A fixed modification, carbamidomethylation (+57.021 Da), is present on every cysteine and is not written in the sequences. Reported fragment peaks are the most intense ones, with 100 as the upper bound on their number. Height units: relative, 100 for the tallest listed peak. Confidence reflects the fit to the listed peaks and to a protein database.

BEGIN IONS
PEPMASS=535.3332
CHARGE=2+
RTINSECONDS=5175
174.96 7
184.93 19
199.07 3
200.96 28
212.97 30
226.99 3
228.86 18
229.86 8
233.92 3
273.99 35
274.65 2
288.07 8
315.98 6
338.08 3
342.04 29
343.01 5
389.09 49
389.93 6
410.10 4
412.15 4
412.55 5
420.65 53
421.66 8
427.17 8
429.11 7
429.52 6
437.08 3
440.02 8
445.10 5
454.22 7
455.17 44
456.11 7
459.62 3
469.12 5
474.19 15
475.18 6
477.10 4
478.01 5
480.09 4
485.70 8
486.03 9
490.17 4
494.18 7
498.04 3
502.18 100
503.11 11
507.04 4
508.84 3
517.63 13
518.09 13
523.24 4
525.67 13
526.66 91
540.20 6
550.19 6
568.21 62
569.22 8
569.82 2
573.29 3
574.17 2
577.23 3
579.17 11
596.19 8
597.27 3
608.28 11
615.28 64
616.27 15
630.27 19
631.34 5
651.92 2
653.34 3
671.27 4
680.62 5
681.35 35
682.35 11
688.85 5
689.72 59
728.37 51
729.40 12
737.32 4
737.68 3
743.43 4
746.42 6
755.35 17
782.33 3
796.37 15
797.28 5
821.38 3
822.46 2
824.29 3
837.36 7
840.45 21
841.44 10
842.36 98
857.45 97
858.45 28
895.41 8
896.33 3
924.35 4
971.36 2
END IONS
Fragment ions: 174.96 -> y1 +R, 273.99 -> y2 +V, 389.09 -> y3 +D, 502.18 -> y4 +L, 615.28 -> y5 +I, 728.37 -> y6 +L, 857.45 -> y7 +E, 486.03 -> y8^2 +L, 212.97 -> b2 +VL, 342.04 -> b3 +E, 455.17 -> b4 +L, 568.21 -> b5 +I, 681.35 -> b6 +L, 796.37 -> b7 +D, 895.41 -> b8 +V, 840.45 -> y7-17, 437.08 -> b4-18, 550.19 -> b5-18, 184.93 -> a2, 526.66 -> precursor-18^2, 389.93 -> y3+i, 456.11 -> b4+i, 503.11 -> y4+i, 569.22 -> b5+i, 616.27 -> y5+i, 682.35 -> b6+i, 729.40 -> y6+i, 797.28 -> b7+i, 841.44 -> y7-17+i, 858.45 -> y7+i, 896.33 -> b8+i
Call: VLELILDVR
ID confidence: secure
Alternative assignments: n/a
Formula: C49H88N12O14
Theoretical neutral mass: 1068.6543 Da
Measured neutral mass: 1068.652 Da
Order not shown by the fragments: none

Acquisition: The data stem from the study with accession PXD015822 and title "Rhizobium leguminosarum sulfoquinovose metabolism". The sample analysed here came from Rhizobium cf. leguminosarum. The study examines how Rhizobium leguminosarum metabolises sulfoquinovose by comparing whole-cell proteomes of cultures grown with and without sulfoquinovose. Five biological replicates per growth condition were analysed by label-free quantification. Whole-cell lysates in SDS buffer, acetone precipitation, urea/thiourea resuspension, TCEP reduction, chloroacetamide alkylation, overnight trypsin digestion, C18 StageTip cleanup; label-free DDA on LTQ Orbitrap Elite. Proteins were proteolysed with trypsin. The measurements used LTQ Orbitrap Elite as the mass spectrometer and CID for fragmentation. Fragments were measured at unit resolution, so match them within 0.5 m/z.